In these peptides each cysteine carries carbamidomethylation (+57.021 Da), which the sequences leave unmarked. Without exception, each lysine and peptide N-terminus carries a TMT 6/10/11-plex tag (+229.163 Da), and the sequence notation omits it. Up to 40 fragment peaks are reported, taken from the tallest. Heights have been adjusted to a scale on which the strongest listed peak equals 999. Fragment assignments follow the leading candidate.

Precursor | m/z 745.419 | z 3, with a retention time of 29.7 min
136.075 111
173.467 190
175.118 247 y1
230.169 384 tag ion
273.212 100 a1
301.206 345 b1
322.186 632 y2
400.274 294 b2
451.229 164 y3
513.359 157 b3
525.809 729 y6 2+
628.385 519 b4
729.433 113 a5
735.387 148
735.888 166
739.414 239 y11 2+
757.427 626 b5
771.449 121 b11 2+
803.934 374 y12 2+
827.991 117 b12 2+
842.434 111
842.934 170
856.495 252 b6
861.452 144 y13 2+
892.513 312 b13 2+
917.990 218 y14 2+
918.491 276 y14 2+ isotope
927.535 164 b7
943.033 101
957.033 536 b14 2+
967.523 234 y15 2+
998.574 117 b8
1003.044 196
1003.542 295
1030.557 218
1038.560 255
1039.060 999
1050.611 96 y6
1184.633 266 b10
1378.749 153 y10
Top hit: AVIDEVAAADKLEEFR
Posterior probability: 99%
Modified residues: only the fixed ones; Chemical formula: C94[13C]8H166N22[15N]2O31; Explained intensity: 73%; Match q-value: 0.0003; Protein: Probable Xaa-Pro aminopeptidase P (CTHT_0022480, G0S4E0); Position in protein: 451-466; Species: Chaetomium thermophilum; Measured neutral mass: 2233.235 Da; Stretches of unproven order: A9-D10

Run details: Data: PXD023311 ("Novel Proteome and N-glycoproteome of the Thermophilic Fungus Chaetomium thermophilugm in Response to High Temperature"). Taxon: Thermochaetoides thermophila. Conditions of this sample: strain: CGMCC 3.17990; material: mycelium; medium: CCM medium; time: 3 days growth; temperature: 30, 50 and 55 °C mixed in one TMT set; fraction: 11. The digest was prepared with trypsin. The spectra come from Q Exactive Plus, and fragmentation was by HCD.